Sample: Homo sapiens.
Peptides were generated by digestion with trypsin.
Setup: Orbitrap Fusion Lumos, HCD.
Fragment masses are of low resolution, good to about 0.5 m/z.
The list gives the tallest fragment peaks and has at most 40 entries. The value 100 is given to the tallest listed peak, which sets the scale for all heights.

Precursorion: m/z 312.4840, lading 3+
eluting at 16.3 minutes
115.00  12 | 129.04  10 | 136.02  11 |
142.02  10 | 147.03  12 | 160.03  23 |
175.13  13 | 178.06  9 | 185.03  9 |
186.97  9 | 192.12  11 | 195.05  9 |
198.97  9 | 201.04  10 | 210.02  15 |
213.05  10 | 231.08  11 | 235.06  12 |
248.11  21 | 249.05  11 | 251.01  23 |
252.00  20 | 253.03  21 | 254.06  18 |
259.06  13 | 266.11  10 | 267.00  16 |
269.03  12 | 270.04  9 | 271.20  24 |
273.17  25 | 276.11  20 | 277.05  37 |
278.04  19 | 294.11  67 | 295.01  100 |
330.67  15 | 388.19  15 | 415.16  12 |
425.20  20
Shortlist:
1. C[Carbamidomethyl]DDLTRR (fairly confident)
Calculated monoisotopic mass: 934.4291 Da
Matched intensity: 24%
Cleavages seen: 4 of 6
Species: Homo sapiens
Neutral mass: 934.430 Da
Stretches of unproven order: L4-R6
Matched peaks:
b5-H2O++: 294.11
y4++: 273.17
a2: 248.11
b2: 276.11
y5++: 330.67
y6++: 388.19
y1: 175.13